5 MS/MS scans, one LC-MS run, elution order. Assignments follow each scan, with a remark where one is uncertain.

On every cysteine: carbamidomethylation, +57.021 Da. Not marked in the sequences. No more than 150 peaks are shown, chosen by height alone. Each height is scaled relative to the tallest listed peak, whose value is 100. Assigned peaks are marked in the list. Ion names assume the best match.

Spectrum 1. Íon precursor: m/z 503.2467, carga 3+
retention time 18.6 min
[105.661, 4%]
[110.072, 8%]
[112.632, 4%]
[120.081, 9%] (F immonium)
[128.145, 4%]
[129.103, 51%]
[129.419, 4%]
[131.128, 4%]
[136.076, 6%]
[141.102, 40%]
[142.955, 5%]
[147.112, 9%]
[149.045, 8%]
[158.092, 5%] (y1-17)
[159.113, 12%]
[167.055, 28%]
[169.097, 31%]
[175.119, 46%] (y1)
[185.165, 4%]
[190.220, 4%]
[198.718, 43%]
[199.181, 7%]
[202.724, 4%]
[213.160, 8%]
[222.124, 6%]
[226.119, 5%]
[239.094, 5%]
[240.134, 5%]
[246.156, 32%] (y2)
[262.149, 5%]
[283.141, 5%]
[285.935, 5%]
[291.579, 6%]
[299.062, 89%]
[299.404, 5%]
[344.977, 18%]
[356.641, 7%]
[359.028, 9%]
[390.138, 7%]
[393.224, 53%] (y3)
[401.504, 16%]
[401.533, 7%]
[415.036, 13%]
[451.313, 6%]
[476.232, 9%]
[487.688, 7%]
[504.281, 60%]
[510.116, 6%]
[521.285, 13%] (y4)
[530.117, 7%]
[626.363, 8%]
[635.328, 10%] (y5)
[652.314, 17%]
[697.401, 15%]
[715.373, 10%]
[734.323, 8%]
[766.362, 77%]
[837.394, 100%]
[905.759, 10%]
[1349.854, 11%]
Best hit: KVNSTNDNNQFAR
Confidence in the match: 0.90
Could also be: nothing close
Calculated mass: 1506.7175 Da
Residues whose order the peaks leave open: K1-N8

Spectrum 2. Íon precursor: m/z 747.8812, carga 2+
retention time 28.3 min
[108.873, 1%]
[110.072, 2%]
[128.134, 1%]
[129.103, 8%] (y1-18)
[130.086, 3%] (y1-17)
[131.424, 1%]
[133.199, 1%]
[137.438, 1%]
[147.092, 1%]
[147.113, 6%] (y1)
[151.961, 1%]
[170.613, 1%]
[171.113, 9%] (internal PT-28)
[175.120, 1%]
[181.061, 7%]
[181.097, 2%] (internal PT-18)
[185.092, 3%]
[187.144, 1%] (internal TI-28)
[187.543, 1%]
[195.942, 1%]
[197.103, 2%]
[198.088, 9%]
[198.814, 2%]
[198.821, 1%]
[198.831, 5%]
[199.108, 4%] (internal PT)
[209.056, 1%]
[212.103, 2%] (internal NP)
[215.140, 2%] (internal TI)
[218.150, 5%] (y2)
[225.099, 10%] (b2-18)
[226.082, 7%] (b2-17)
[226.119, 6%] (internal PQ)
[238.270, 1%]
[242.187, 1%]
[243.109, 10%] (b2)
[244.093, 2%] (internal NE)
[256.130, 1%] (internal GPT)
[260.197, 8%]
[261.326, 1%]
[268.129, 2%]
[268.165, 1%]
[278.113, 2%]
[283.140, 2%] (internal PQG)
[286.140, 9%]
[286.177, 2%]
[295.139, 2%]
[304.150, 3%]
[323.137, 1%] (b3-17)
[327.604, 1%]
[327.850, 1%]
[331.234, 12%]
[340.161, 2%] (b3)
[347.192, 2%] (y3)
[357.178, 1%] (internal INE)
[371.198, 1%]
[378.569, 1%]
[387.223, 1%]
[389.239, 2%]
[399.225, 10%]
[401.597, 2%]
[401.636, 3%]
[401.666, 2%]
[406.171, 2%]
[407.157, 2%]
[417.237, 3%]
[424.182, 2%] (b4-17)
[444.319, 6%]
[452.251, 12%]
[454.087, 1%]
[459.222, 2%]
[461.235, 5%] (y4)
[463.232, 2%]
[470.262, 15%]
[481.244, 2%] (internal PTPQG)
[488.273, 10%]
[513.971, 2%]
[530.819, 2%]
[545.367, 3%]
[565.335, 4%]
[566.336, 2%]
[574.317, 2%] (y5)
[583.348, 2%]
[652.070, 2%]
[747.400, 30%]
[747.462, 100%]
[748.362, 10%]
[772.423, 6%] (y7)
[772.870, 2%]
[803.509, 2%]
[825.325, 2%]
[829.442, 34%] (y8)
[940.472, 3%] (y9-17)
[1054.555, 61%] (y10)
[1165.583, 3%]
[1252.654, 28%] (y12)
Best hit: QNPTPQGPTINEAK
Confidence in the match: 0.99
Could also be: nothing close
Calculated mass: 1493.7474 Da
Residues whose order the peaks leave open: Q1-N2, P5-Q6, P8-T9

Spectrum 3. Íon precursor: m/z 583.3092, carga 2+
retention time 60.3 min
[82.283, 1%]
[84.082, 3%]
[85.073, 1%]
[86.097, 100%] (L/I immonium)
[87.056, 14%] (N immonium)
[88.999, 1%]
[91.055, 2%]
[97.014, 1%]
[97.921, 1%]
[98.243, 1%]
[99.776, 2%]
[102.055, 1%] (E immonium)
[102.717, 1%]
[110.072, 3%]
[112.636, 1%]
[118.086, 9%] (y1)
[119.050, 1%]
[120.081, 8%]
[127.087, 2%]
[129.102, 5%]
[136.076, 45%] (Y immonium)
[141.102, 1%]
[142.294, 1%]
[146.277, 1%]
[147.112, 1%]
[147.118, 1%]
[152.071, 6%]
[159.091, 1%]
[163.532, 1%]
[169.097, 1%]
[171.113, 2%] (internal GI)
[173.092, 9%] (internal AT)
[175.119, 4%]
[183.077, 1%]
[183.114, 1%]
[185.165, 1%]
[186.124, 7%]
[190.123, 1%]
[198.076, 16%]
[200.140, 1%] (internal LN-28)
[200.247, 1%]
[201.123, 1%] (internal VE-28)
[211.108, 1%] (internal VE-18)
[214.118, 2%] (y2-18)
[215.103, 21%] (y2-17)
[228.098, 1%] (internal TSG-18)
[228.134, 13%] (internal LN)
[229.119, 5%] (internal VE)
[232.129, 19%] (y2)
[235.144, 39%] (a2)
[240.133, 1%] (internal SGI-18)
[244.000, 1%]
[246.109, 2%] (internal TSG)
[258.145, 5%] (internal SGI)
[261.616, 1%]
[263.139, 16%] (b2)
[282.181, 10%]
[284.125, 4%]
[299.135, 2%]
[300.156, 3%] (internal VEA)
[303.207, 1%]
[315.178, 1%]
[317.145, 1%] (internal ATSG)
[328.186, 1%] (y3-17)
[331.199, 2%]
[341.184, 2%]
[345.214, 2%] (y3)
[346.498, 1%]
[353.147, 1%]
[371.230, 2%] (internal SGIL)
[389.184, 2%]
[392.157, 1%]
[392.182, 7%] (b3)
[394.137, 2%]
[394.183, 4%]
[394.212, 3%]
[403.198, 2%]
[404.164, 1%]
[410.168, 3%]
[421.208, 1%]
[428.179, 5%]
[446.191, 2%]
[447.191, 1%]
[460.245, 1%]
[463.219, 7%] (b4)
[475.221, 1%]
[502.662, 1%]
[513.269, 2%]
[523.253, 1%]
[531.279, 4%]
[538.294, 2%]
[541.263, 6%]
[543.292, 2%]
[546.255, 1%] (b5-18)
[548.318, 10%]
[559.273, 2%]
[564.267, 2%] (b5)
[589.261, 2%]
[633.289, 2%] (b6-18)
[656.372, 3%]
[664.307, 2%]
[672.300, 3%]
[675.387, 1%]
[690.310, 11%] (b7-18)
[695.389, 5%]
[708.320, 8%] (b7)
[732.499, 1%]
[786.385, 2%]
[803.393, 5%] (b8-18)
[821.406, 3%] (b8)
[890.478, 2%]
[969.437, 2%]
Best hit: YVEATSGILNV
Confidence in the match: 0.99
Could also be: nothing close
Calculated mass: 1164.6027 Da
Residues whose order the peaks leave open: Y1-V2, S6-G7

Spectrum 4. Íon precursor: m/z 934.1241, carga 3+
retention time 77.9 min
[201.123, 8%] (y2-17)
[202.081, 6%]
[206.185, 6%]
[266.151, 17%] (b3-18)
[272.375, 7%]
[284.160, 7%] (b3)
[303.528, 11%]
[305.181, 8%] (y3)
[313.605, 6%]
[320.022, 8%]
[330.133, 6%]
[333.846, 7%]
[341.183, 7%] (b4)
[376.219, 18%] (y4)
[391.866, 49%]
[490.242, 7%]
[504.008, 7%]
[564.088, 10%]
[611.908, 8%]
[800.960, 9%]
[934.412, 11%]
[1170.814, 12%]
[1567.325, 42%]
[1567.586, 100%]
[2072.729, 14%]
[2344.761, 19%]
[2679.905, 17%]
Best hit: SPVGFTCESFDLRPFDELVLDASAK
Confidence in the match: 0.60
Could also be: nothing close

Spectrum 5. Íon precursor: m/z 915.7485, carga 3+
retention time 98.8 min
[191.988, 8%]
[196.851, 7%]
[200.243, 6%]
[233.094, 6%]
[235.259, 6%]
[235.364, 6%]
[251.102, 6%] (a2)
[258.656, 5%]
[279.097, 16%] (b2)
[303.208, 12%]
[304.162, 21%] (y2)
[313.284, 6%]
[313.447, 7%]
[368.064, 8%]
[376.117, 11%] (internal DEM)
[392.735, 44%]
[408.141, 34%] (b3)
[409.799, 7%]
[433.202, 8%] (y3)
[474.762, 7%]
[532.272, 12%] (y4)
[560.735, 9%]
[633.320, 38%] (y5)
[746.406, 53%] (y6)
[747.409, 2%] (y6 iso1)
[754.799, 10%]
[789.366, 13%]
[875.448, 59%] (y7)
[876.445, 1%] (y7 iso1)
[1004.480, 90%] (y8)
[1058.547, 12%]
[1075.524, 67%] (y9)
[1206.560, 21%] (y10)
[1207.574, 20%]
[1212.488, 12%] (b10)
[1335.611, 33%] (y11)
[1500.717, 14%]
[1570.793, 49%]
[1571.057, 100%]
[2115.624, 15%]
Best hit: YDEMVDAMKEVVEMAEELTVEER
Confidence in the match: 0.99
Could also be: nothing close
Calculated mass: 2744.2231 Da
Residues whose order the peaks leave open: Y1-D2, M4-E10, E22-R23

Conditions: The biological source of the sample is Schistosoma mansoni. Experimental condition: material: esophageal fragment; time: adult, 45 days after mouse infection. The protein sample was treated with trypsin for digestion.